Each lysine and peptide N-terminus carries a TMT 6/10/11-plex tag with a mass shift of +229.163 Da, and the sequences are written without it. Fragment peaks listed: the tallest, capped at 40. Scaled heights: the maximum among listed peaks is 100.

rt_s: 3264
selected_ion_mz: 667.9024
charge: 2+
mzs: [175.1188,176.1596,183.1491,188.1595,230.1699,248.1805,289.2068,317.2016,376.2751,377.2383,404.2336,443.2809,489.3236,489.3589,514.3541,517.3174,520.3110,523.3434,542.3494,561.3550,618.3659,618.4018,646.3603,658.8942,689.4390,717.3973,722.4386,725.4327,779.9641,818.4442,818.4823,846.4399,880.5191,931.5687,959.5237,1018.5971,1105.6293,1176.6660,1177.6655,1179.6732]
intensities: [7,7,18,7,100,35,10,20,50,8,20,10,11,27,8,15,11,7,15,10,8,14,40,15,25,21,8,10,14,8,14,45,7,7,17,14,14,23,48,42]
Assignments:
376.2751  y1 +K
489.3589  y2 +L
618.4018  y3 +E
689.4390  y4 +A
818.4823  y5 +E
931.5687  y6 +L
1018.5971  y7 +S
317.2016  b1 +S
404.2336  b2 +S
517.3174  b3 +L
646.3603  b4 +E
717.3973  b5 +A
846.4399  b6 +E
959.5237  b7 +L
289.2068  a1
489.3236  a3
618.3659  a4
818.4442  a6
658.8942  precursor-18^2+
230.1699  cleaved tag
Rank 1: SSLEAELK
Probability correct: 99%
PTMs: only the fixed ones
Molecular formula: C53[13C]8H105N11[15N]2O19
Theoretical neutral mass: 1333.7859 Da
Explained intensity: 61%
Observed mass: 1333.790 Da
Order not fixed by the main ion series: none

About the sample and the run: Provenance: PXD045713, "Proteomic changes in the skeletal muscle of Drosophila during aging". Biological source: Drosophila melanogaster. Recorded for this sample: run type: fraction series; strain: w1118; material: thorax (skeletal muscle), male; mixed conditions: age 1 week and 8 weeks; fraction: 10. The digestion used trypsin. Which instrument and fragmentation? Orbitrap Fusion and HCD.